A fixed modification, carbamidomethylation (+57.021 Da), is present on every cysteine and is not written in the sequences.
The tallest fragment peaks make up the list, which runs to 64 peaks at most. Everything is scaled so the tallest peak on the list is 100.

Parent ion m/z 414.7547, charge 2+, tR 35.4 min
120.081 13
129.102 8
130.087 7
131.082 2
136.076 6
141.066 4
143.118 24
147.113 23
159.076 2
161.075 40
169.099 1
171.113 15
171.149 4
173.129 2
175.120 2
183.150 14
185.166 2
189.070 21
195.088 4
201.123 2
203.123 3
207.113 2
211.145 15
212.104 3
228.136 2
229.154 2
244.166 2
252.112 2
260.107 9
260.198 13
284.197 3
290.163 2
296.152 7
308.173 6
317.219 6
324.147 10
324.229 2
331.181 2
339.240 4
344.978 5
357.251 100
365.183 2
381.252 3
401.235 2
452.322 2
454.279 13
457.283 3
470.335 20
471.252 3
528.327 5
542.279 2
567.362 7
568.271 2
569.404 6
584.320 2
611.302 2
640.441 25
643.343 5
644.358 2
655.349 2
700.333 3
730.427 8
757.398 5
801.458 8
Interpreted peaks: {"y3": 357.251, "a2": 161.075, "y6": 640.441, "internal AV-CO": 143.118, "y1": 147.113, "b2": 189.070, "y4": 470.335, "internal AV": 171.113, "internal IP": 211.145, "internal IP-CO": 183.150, "y2": 260.198, "b3": 260.107, "y1-H2O": 129.102, "y1-NH3": 130.087, "y5": 569.404, "y3-H2O": 339.240, "internal AVI": 284.197, "internal AVIP": 381.252, "internal IPL": 324.229, "y4-H2O": 452.322}
Ranked matches:
- GMAVIPLK 99%
Modifications: none | Formula: C38H69N9O9S | Calculated mass: 827.4939 Da | Error: +1.1 ppm | Cleavages seen: 6 of 7 | From protein: Aldehyde oxidase 1 (Aox1, O54754) | Neutral mass: 827.495 Da | Residues whose order the peaks leave open: G1-M2

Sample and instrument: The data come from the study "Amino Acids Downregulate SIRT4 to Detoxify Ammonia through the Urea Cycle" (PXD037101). The sample under study is from Mus musculus. Sample conditions: material: liver; extract: carbamyl-lysine peptide immunoenrichment. The proteins underwent trypsin digestion. The peptide ions were fragmented by HCD; the mass spectrometer was Orbitrap Fusion Lumos.